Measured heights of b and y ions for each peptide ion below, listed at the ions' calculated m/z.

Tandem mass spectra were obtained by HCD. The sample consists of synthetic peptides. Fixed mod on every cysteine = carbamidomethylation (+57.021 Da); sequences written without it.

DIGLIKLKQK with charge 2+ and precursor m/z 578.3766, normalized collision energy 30
(147.113 23) = y1|(229.118 33) = b2|(275.171 15) = y2|(286.140 65) = b3|(379.268 7) = y6²⁺|(399.224 46) = b4
(403.266 14) = y3|(435.810 15) = y7²⁺|(464.321 100) = y8²⁺|(505.324 8) = b9²⁺|(512.308 12) = b5|(516.350 21) = y4
(520.863 64) = y9²⁺|(644.445 50) = y5|(753.487 19) = b7|(757.529 56) = y6|(870.614 6) = y7|(881.582 16) = b8
(927.635 73) = y8|(1009.640 14) = b9

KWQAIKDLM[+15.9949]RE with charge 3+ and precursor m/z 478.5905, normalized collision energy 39
(148.060 70) = y1|(304.162 40) = y2|(314.184 20) = b5²⁺|(315.182 30) = b2|(404.205 50) = y6²⁺|(443.240 40) = b3
(451.197 40) = y3|(460.747 10) = y7²⁺|(496.266 20) = y8²⁺|(514.277 70) = b4|(564.281 70) = y4|(627.361 20) = b5
(653.335 20) = y10²⁺|(679.308 100) = y5|(807.403 50) = y6|(920.487 10) = y7|(991.524 20) = y8

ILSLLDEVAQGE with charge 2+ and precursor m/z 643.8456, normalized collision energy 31
(148.060 46) = y1|(205.082 100) = y2|(227.175 30) = b2|(314.207 32) = b3|(333.140 26) = y3|(404.178 26) = y4
(427.292 17) = b4|(883.513 20) = b8

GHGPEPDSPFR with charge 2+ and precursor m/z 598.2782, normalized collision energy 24
(175.119 3) = y1|(195.088 100) = b2|(252.109 31) = b3|(419.240 3) = y3|(472.727 2) = y8²⁺|(478.204 13) = b5
(501.238 9) = y9²⁺|(506.272 31) = y4|(569.767 11) = y10²⁺|(621.299 1) = y5|(690.284 17) = b7|(718.352 23) = y6
(777.316 2) = b8|(847.394 1) = y7|(944.447 31) = y8|(1001.469 90) = y9|(1021.437 2) = b10

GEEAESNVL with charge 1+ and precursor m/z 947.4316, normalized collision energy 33
(187.071 100) = b2|(231.170 13) = y2|(316.114 80) = b3|(387.151 38) = b4|(516.194 17) = b5|(603.226 13) = b6
(717.269 11) = b7|(816.337 17) = b8

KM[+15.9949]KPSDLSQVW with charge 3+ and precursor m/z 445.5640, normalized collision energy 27
(205.097 100) = y1|(276.138 7) = b2|(304.166 8) = y2|(352.176 2) = b6²⁺|(404.233 4) = b3|(408.718 6) = b7²⁺
(452.234 14) = b8²⁺|(516.263 55) = b9²⁺|(565.797 27) = b10²⁺|(703.344 6) = b6|(816.428 7) = b7|(903.460 6) = b8
(1031.519 12) = b9

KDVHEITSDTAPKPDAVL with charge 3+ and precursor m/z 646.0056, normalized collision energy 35
(132.102 100) = y1|(231.170 17) = y2|(244.129 7) = b2|(305.153 9) = b5²⁺|(343.198 8) = b3|(361.695 4) = b6²⁺
(370.221 4) = y7²⁺|(412.219 21) = b7²⁺|(455.735 4) = b8²⁺|(480.257 35) = b4|(513.249 22) = b9²⁺|(514.287 30) = y5
(563.772 14) = b10²⁺|(599.291 8) = b11²⁺|(609.299 35) = b5|(642.382 4) = y6|(722.383 39) = b6|(739.435 33) = y7
(810.472 6) = y8|(817.905 7) = b15²⁺|(823.431 14) = b7|(853.423 15) = b16²⁺|(910.463 10) = b8|(911.520 6) = y9
(1025.490 22) = b9|(1126.537 14) = b10|(1197.575 47) = b11

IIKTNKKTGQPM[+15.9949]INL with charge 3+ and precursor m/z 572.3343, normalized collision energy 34
(132.102 52) = y1|(227.175 53) = b2|(246.145 50) = y2|(355.270 9) = b3|(359.229 3) = y3|(413.779 5) = b7²⁺
(456.318 15) = b4|(464.303 2) = b8²⁺|(556.843 75) = b10²⁺|(570.361 5) = b5|(603.317 12) = y5|(605.369 12) = b11²⁺
(630.342 6) = y11²⁺|(678.887 100) = b12²⁺|(680.866 6) = y12²⁺|(698.456 7) = b6|(735.429 20) = b13²⁺|(744.914 9) = y13²⁺
(792.451 22) = b14²⁺|(801.456 4) = y14²⁺|(826.551 3) = b7|(927.599 2) = b8|(1112.679 21) = b10

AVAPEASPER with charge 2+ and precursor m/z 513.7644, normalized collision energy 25
(171.113 16) = b2|(242.150 11) = b3|(393.193 100) = y7²⁺|(401.214 2) = y3|(428.712 44) = y8²⁺|(488.246 4) = y4
(559.283 6) = y5|(688.326 5) = y6|(785.379 32) = y7|(856.416 11) = y8

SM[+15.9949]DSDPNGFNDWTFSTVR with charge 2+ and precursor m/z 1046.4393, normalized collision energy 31
(175.119 35) = y1|(235.075 74) = b2|(274.187 16) = y2|(350.102 48) = b3|(375.235 22) = y3|(437.134 20) = b4
(462.267 48) = y4|(552.161 39) = b5|(609.336 47) = y5|(710.383 63) = y6|(770.863 40) = y13²⁺|(896.462 58) = y7
(1011.489 32) = y8|(1125.532 64) = y9|(1272.601 19) = y10|(1329.622 50) = y11|(1443.665 8) = y12|(1540.718 100) = y13